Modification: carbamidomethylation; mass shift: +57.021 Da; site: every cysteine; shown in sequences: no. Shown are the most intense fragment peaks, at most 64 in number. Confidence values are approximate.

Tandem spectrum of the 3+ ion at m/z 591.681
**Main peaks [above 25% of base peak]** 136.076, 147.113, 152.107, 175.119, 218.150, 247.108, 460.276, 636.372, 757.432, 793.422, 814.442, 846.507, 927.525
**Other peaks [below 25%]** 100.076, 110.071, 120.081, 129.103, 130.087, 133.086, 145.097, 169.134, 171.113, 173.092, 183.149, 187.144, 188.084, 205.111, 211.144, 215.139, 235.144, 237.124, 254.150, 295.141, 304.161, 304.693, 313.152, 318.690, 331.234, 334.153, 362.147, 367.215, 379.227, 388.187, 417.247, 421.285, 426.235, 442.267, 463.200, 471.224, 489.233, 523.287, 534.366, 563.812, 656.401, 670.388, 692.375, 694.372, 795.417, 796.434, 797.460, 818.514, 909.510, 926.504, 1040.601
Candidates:
1) LPSQPLPIIGSGK[+68.0262]IER [confident, 99%]
PTMs: crotonylation on K13
Elemental formula: C81H137N21O23
Calculated monoisotopic mass: 1772.0196 Da
Matched intensity: 38%
Bond coverage: 11 of 15
From protein: Oxidoreductase YdhF (ydhF, P76187)
Protein positions: 253-268
Organism: Escherichia coli
Observed mass: 1772.021 Da
Order not shown by the fragments: L1-P2, S3-Q4, G10-S11, G12-K13
Peak labels: 814.44 = y7, 636.37 = b6, 846.51 = b8, 927.53 = y8, 175.12 = y1, 670.39 = y5, 523.29 = b5, 426.24 = b4, 183.15 = a2, 417.25 = y3, 211.14 = b2, 796.43 = y7-H2O, 313.15 = int PSQ, 909.51 = y8-H2O, 304.16 = y2, 818.51 = a8, 295.14 = int PSQ-H2O, 534.37 = int PLPII, 1040.60 = y9

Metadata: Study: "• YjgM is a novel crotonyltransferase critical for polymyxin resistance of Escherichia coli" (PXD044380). Derived from Escherichia coli. Experimental condition: material: whole-cell protein; genotype: wild type; extract: crotonyl-lysine peptide enrichment. Protein cleavage by trypsin. The peptide ions were fragmented by HCD; the mass spectrometer was Q Exactive.